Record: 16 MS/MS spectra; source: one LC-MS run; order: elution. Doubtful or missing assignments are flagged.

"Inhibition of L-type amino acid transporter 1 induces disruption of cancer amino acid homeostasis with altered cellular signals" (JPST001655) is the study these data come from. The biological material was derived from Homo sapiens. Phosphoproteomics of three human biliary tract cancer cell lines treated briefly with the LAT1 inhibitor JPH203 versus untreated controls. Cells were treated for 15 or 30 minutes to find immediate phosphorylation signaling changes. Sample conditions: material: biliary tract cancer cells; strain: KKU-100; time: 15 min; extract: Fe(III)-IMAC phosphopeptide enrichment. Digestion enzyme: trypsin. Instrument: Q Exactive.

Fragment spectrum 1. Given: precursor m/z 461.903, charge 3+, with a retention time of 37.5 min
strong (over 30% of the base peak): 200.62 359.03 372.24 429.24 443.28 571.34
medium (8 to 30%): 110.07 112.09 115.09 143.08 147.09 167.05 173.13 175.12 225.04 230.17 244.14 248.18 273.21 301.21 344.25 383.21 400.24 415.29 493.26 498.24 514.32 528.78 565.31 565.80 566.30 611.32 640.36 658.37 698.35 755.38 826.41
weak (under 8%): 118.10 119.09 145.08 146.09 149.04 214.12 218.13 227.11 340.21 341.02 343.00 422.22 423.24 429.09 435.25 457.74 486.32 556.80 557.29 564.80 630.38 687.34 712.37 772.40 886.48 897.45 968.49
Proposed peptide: [TMT6plex]-AAAAGSLDRS[Phospho]R
Assignment confidence: almost certain
Peak identities:
112.09: imm R-NH3
115.09: int(AA-CO)
143.08: int(AA)
175.12: y1
200.62: y3-H3PO4++
214.12: int(AAA)
230.17: whole tag
244.14: y2-H3PO4
273.21: a1
301.21: b1
344.25: a2
372.24: b2
400.24: y3-H3PO4
415.29: a3
422.22: y8-H3PO4++
429.24: p-H3PO4+++
443.28: b3
457.74: y9-H3PO4++
486.32: a4
493.26: y10-H3PO4++
514.32: b4
571.34: b5
630.38: a6
640.36: b6-H2O
658.37: b6
772.40: y7-H3PO4
886.48: b8

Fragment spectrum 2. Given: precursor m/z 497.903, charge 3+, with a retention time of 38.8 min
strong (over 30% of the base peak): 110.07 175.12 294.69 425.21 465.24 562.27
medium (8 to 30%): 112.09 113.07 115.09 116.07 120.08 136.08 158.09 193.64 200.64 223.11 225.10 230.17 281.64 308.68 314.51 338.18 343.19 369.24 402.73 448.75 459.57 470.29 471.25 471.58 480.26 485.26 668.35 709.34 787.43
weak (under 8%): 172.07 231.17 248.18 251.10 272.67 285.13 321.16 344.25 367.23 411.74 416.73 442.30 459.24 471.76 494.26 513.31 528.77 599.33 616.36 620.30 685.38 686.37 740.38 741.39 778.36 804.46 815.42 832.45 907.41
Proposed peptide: [TMT6plex]-RTES[Phospho]FHSYR
Assignment confidence: almost certain
Peak identities:
110.07: imm H
112.09: imm R-NH3
120.08: imm F
136.08: imm Y
158.09: y1-NH3
175.12: y1
193.64: b1++
223.11: int(SY-CO)
225.10: int(HS)
251.10: int(SY)
281.64: y4++
285.13: int(FH)
308.68: b3++
321.16: y2-NH3
338.18: y2
343.19: b4-H3PO4++
416.73: b5-H3PO4++
425.21: y3
465.24: p-H3PO4+++
470.29: b2-NH3
485.26: b6-H3PO4++
528.77: b7-H3PO4++
562.27: y4
599.33: b3-NH3
616.36: b3
685.38: b4-H3PO4
709.34: y5
778.36: y6-H3PO4
832.45: b5-H3PO4
907.41: y7-H3PO4

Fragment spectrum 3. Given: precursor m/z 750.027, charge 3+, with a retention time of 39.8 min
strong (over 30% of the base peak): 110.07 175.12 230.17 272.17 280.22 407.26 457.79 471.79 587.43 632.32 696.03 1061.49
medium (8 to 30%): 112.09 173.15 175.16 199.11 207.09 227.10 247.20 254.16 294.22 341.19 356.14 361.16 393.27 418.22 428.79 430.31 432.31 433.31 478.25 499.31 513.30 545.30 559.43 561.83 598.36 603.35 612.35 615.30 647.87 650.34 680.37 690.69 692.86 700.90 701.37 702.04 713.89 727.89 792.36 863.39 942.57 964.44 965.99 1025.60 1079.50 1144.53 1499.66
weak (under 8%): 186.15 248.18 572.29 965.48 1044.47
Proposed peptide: [TMT6plex]-K[TMT6plex]PEEM[Oxidation]PTAC[Carbamidomethyl]PGHS[Phospho]PR
Assignment confidence: almost certain
Peak identities:
110.07: imm H
112.09: imm R-NH3
175.12: y1
199.11: int(PT)
227.10: int(PE)
230.17: whole tag
254.16: y2-H2O
272.17: y2
294.22: b1++
341.19: y3-H3PO4
356.14: int(PEE)
407.26: b3++
471.79: b4++
478.25: y4-H3PO4
545.30: b5++
559.43: a1
587.43: b1
632.32: y6-H3PO4
792.36: y7-H3PO4
863.39: y8-H3PO4
942.57: b4
964.44: y9-H3PO4
1025.60: b5-CH4SO
1061.49: y10-H3PO4

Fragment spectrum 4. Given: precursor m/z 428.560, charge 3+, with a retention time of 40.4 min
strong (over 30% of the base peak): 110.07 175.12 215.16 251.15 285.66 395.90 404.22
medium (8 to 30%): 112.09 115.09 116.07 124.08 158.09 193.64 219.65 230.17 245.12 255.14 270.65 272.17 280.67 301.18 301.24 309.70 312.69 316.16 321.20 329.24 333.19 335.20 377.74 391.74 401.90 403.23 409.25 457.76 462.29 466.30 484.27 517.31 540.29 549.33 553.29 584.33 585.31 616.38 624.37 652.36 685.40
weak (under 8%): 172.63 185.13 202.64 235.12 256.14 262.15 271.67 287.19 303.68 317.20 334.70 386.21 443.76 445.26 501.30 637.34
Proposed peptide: [TMT6plex]-RDS[Phospho]VLAASR
Assignment confidence: almost certain
Peak identities:
112.09: imm R-NH3
158.09: y1-NH3
175.12: y1
185.13: int(LA)
193.64: b1++
230.17: whole tag
245.12: y2-NH3
251.15: b2++
262.15: y2
285.66: b3-H3PO4++
316.16: y3-NH3
333.19: y3
335.20: b4-H3PO4++
386.21: y4-H2O
391.74: b5-H3PO4++
395.90: p-H3PO4+++
404.22: y4
484.27: b2-NH3
501.30: b2
517.31: y5
616.38: y6
685.40: y7-H3PO4

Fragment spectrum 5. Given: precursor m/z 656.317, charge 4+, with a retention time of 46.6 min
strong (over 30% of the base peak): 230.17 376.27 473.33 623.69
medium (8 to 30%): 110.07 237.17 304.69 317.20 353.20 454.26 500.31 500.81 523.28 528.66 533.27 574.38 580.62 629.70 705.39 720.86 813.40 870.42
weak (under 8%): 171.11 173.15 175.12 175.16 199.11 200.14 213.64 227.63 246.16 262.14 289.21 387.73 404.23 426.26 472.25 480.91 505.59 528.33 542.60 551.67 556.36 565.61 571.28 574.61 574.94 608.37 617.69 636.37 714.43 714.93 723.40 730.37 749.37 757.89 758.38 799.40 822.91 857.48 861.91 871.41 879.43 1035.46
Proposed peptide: [TMT6plex]-SHS[Phospho]LSPTHREDGQNIT[Phospho]PK[TMT6plex]
Assignment confidence: about even
Runners-up: [TMT6plex]-SHS[Phospho]LSPT[Phospho]HREDGQNITPK[TMT6plex] (less likely); [TMT6plex]-SHSLS[Phospho]PTHREDGQNIT[Phospho]PK[TMT6plex] (less likely); [TMT6plex]-SHS[Phospho]LS[Phospho]PTHREDGQNITPK[TMT6plex] (less likely)
Peak identities under the best match:
110.07: imm H
171.11: int(PT-CO)
199.11: int(PT)
227.63: b2++
230.17: whole tag
237.17: y2++
262.14: b3-H3PO4++
289.21: a1
317.20: b1
376.27: y1
426.26: a2
454.26: b2
473.33: y2
523.28: b3-H3PO4
556.36: y3-H3PO4
636.37: b4-H3PO4
723.40: b5-H3PO4
758.38: b12-H3PO4++
879.43: b14-H3PO4++

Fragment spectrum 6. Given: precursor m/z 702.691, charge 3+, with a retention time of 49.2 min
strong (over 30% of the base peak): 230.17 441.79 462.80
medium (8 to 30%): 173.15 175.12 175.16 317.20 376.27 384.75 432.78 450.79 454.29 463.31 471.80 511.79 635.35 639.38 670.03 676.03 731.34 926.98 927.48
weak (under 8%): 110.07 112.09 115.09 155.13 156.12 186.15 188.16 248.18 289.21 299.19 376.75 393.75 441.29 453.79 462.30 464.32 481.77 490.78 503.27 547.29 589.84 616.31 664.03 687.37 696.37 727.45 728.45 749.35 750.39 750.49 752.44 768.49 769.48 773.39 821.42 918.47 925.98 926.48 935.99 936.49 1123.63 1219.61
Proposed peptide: [TMT6plex]-STES[Phospho]DVK[TMT6plex]ADGDSK[TMT6plex]
Assignment confidence: highly likely
Peak identities:
230.17: whole tag
289.21: a1
317.20: b1
376.27: y1
463.31: y2
547.29: b3
589.84: y7++
616.31: b4-H3PO4
635.35: y4
639.38: y8++
670.03: p-H3PO4+++
687.37: b9-H3PO4++
731.34: b5-H3PO4
750.39: y5
773.39: b11-H3PO4++
821.42: y6

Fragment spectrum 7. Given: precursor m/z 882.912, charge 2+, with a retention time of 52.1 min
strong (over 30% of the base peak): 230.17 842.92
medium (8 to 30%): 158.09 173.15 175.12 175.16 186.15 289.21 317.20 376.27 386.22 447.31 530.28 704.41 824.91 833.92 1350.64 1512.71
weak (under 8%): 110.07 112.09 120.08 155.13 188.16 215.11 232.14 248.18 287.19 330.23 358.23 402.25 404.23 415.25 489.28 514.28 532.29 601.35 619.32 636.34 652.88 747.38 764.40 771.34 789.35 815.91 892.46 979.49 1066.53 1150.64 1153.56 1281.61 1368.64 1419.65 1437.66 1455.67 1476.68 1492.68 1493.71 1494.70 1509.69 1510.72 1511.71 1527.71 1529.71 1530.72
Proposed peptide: [TMT6plex]-SSQS[Phospho]SSQQFSGIGR
Assignment confidence: about even
Runners-up: [TMT6plex]-SS[Phospho]QSSSQQFSGIGR (less likely); [TMT6plex]-SSQSS[Phospho]SQQFSGIGR (less likely)
Peak identities under the best match:
112.09: imm R-NH3
120.08: imm F
158.09: y1-NH3
175.12: y1
215.11: y2-NH3
230.17: whole tag
232.14: y2
289.21: a1
317.20: b1
386.22: b2-H2O
402.25: y4
404.23: b2
489.28: y5
514.28: b3-H2O
532.29: b3
619.32: y6-NH3
636.34: y6
747.38: y7-NH3
764.40: y7
833.92: p-H3PO4++
892.46: y8
979.49: y9
1066.53: y10
1350.64: y13-H3PO4

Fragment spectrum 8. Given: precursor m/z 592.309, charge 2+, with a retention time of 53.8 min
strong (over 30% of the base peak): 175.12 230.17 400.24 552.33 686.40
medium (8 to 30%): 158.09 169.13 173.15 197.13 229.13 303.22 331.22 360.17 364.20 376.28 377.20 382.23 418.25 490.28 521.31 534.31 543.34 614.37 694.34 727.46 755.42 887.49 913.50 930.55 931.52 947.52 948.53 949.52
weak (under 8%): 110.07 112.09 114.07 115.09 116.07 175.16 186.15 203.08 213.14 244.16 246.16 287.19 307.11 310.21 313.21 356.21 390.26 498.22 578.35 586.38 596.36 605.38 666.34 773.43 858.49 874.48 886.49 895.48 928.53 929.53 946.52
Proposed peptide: [TMT6plex]-TS[Phospho]PVIMAR
Assignment confidence: almost certain
Peak identities:
112.09: imm R-NH3
158.09: y1-NH3
175.12: y1
229.13: y2-NH3
230.17: whole tag
246.16: y2
303.22: a1
310.21: int(PVI)
331.22: b1
360.17: y3-NH3
377.20: y3
400.24: b2-H3PO4
490.28: y4
498.22: b2
596.36: b4-H3PO4
666.34: a4
686.40: y6
694.34: b4
755.42: y7-H3PO4

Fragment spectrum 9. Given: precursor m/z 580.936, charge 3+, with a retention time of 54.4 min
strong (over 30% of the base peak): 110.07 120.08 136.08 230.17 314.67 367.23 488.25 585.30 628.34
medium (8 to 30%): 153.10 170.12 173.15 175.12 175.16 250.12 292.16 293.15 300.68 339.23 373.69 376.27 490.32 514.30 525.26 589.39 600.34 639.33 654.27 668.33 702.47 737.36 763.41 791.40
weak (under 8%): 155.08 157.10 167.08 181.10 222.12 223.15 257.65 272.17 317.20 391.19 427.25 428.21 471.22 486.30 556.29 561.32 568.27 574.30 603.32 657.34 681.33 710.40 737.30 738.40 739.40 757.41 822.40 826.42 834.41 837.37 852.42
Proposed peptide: [TMT6plex]-HFNYPST[Phospho]PPSER
Assignment confidence: highly likely
Runners-up: [TMT6plex]-HFNYPS[Phospho]TPPSER (less likely)
Peak identities under the best match:
110.07: imm H
120.08: imm F
136.08: imm Y
175.12: y1
230.17: whole tag
257.65: b2++
293.15: y5++
314.67: b3++
339.23: a1
367.23: b1
391.19: y3
471.22: y4-NH3
486.30: a2
488.25: y4
514.30: b2
568.27: y5-NH3
585.30: y5
600.34: a3
628.34: b3
668.33: y6-H3PO4
763.41: a4
791.40: b4
852.42: y8-H3PO4

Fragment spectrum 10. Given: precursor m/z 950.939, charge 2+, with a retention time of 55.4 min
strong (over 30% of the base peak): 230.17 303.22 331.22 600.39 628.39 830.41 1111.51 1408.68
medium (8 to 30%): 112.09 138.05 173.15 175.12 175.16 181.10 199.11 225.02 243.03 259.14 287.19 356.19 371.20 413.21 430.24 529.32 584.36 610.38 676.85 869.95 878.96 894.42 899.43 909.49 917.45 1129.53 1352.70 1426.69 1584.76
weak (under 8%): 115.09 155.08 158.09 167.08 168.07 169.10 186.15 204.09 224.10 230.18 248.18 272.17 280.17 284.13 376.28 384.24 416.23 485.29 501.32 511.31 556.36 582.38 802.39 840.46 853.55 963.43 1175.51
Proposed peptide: [TMT6plex]-TPTVPDS[Phospho]PGYM[Oxidation]GPTR
Assignment confidence: almost certain
Peak identities:
112.09: imm R-NH3
158.09: y1-NH3
175.12: y1
230.17: whole tag
259.14: y2-NH3
303.22: a1
331.22: b1
356.19: y3-NH3
413.21: y4-NH3
430.24: y4
501.32: a3
511.31: b3-H2O
529.32: b3
600.39: a4
610.38: b4-H2O
628.39: b4
830.41: y8-CH4SO
840.46: b6
894.42: y8
909.49: b7-H3PO4
963.43: y9-H3PO4
1175.51: y11-H3PO4

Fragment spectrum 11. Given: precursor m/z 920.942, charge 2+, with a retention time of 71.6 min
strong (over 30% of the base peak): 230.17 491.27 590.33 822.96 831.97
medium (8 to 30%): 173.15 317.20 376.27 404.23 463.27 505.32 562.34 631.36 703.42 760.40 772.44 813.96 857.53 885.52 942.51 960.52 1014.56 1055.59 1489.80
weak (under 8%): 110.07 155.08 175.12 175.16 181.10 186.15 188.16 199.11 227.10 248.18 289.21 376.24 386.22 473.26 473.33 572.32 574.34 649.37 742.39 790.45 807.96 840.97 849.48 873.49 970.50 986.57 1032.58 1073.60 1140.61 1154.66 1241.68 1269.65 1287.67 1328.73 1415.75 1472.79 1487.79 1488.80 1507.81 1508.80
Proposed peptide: [TMT6plex]-SSSVLS[Phospho]LEGS[Phospho]EK[TMT6plex]
Assignment confidence: almost certain
Peak identities:
230.17: whole tag
289.21: a1
317.20: b1
376.24: a2
376.27: y1
386.22: b2-H2O
404.23: b2
463.27: a3
473.26: b3-H2O
491.27: b3
505.32: y2
562.34: a4
572.32: b4-H2O
574.34: y3-H3PO4
590.33: b4
631.36: y4-H3PO4
703.42: b5
760.40: y5-H3PO4
772.44: b6-H3PO4
873.49: y6-H3PO4
885.52: b7-H3PO4
1014.56: b8-H3PO4

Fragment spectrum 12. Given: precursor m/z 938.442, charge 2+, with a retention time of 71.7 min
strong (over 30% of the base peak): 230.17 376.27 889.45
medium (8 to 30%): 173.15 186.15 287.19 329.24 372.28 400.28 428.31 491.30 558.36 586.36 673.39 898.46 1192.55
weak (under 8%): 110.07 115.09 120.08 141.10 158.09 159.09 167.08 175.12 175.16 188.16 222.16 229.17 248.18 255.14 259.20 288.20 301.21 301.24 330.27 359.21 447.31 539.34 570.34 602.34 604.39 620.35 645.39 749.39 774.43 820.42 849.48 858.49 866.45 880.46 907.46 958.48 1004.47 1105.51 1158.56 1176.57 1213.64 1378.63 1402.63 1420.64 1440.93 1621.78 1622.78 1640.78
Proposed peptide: [TMT6plex]-GLWSTDS[Phospho]AEEDK[TMT6plex]
Assignment confidence: almost certain
Peak identities:
159.09: imm W
230.17: whole tag
259.20: a1
287.19: b1
372.28: a2
376.27: y1
400.28: b2
491.30: y2
558.36: a3
586.36: b3
602.34: y3-H2O
620.35: y3
645.39: a4
673.39: b4
749.39: y4
774.43: b5
820.42: y5
889.45: b6
958.48: b7-H3PO4
1004.47: y7-H3PO4
1105.51: y8-H3PO4
1158.56: b9-H3PO4
1192.55: y9-H3PO4
1378.63: y10-H3PO4
1402.63: b11-H3PO4

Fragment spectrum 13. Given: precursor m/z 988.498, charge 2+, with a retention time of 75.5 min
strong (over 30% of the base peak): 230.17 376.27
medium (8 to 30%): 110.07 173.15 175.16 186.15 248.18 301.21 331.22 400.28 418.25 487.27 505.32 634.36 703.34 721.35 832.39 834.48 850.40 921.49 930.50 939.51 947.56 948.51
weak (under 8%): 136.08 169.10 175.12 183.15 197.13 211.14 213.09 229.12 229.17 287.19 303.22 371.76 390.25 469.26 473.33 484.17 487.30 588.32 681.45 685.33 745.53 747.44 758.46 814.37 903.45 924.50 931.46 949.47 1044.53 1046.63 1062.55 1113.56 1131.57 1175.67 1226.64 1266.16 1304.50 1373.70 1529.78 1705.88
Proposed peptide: [TMT6plex]-TSS[Phospho]TDEVLSLEEK[TMT6plex]
Assignment confidence: more likely than not
Runners-up: [TMT6plex]-TSST[Phospho]DEVLSLEEK[TMT6plex] (less likely)
Peak identities under the best match:
229.12: int(EV)
230.17: whole tag
303.22: a1
331.22: b1
376.27: y1
390.25: a2
418.25: b2
487.27: b3-H3PO4
487.30: y2-H2O
505.32: y2
588.32: b4-H3PO4
634.36: y3
703.34: b5-H3PO4
747.44: y4
832.39: b6-H3PO4
834.48: y5
931.46: b7-H3PO4
939.51: p-H3PO4++
947.56: y6
1044.53: b8-H3PO4
1046.63: y7
1131.57: b9-H3PO4
1175.67: y8
1373.70: b11-H3PO4

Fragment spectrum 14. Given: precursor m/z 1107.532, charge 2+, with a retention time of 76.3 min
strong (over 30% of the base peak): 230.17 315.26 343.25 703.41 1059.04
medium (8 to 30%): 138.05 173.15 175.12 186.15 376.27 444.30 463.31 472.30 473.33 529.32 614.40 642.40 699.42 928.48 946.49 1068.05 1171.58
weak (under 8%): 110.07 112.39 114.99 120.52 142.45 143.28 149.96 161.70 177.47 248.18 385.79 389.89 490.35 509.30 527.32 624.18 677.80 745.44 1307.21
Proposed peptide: [TMT6plex]-LEGLGS[Phospho]SEADQDGLASTVR
Assignment confidence: about even
Runners-up: [TMT6plex]-LEGLGSS[Phospho]EADQDGLASTVR (about even)
Peak identities under the best match:
175.12: y1
230.17: whole tag
315.26: a1
343.25: b1
444.30: a2
472.30: b2
529.32: b3
614.40: a4
642.40: b4
699.42: b5
703.41: y7
928.48: y9-H2O
946.49: y9

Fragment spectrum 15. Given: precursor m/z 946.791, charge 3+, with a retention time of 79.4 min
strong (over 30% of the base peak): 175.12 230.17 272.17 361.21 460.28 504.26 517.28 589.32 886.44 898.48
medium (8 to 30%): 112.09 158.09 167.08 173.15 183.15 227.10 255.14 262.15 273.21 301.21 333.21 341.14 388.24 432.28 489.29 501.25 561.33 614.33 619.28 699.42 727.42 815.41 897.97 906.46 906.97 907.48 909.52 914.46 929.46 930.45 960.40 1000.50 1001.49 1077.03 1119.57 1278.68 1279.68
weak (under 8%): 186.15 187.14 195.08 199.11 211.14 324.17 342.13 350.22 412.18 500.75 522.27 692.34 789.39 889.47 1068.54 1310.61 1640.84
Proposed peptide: [TMT6plex]-MVEPENAVTITPLRPEDDYS[Phospho]PR
Assignment confidence: almost certain
Peak identities:
112.09: imm R-NH3
158.09: y1-NH3
175.12: y1
183.15: int(PL-CO)
199.11: int(TP)
211.14: int(PL)
227.10: int(EP)
230.17: whole tag
255.14: y2-NH3
272.17: y2
333.21: a1
341.14: int(PEN)
342.13: int(PED)
361.21: b1
412.18: int(PENA)
432.28: a2
460.28: b2
504.26: y4-H3PO4
561.33: a3
589.32: b3
619.28: y5-H3PO4
815.41: b5
906.46: y16-H3PO4++
906.97: y16-H3PO4++ M+1
929.46: b6
960.40: y8-H3PO4
1000.50: b7

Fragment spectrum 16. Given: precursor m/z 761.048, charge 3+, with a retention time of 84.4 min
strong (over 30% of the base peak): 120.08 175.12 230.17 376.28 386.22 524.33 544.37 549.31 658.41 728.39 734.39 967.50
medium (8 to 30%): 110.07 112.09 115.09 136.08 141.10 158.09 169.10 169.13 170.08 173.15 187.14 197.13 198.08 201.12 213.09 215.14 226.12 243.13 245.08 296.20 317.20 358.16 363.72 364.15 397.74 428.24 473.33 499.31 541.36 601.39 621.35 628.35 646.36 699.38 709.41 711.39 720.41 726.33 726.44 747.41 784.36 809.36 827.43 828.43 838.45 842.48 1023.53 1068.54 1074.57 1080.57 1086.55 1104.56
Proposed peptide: [TMT6plex]-SS[Phospho]LETLEDIEENAPLRR
Assignment confidence: highly likely
Runners-up: [TMT6plex]-S[Phospho]SLETLEDIEENAPLRR (less likely)
Peak identities under the best match:
112.09: imm R-NH3
158.09: y1-NH3
175.12: y1
230.17: whole tag
317.20: b1
358.16: int(LED)
363.72: y6++
386.22: b2-H3PO4
428.24: y7++
499.31: b3-H3PO4
524.33: y4-NH3
541.36: y4
549.31: y9++
628.35: b4-H3PO4
709.41: y6-NH3
726.33: b4
726.44: y6
728.39: p-H3PO4+++
809.36: b5-H2O
838.45: y7-NH3
842.48: b6-H3PO4
967.50: y8-NH3
1080.57: y9-NH3
1086.55: b8-H3PO4